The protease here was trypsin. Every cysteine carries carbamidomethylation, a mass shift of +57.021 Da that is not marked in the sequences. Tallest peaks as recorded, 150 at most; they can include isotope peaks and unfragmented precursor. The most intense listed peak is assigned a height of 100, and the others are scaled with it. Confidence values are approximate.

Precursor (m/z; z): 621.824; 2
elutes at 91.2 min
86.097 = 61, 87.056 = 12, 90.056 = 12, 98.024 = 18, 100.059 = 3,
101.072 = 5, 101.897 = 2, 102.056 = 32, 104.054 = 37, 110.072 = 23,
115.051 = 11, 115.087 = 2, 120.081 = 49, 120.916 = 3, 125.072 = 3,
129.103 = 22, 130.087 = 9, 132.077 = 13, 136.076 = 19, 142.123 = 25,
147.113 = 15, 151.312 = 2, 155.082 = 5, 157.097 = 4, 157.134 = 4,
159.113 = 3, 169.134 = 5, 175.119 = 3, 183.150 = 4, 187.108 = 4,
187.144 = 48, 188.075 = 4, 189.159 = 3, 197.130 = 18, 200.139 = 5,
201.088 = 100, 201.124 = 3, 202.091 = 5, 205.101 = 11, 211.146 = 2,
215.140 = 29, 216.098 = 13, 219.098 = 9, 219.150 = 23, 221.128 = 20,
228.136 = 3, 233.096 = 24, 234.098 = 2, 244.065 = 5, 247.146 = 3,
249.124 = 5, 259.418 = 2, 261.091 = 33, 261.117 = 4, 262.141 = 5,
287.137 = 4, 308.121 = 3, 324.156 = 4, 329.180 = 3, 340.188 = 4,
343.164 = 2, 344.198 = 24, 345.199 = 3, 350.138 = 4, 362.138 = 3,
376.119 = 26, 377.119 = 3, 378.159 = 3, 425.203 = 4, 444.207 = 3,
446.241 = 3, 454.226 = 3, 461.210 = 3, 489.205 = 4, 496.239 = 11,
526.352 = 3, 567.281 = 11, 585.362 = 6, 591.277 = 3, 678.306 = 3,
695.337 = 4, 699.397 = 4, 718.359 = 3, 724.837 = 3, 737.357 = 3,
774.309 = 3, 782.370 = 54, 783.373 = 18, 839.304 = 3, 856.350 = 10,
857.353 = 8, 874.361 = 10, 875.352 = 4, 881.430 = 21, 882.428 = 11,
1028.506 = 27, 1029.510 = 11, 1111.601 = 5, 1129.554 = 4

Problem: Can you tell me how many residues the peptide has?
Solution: It has 11 residues.

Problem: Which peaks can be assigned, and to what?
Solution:
147.11  y1
262.14  y2
425.20  y3
496.24  y4
567.28  y5
695.34  y6
782.37  y7
881.43  y8
1028.51  y9
1129.55  y10
215.14  b2
129.10  y1-H2O
130.09  y1-NH3
678.31  y6-NH3
197.13  b2-H2O
344.20  b3-H2O
187.14  a2
287.14  internal SQA
350.14  internal AYD
86.10  Imm-L/I
101.07  Imm-Q
120.08  Imm-F
136.08  Imm-Y
345.20  b3-H2O isotope
783.37  y7 isotope
882.43  y8 isotope
1029.51  y9 isotope

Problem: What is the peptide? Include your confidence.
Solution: {"ITFVSQAAYDK": 0.99}

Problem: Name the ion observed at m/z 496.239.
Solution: The peak at m/z 496.239 belongs to y4, i.e. the last 4 residues (AYDK), charge 1+.

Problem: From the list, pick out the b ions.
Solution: b2.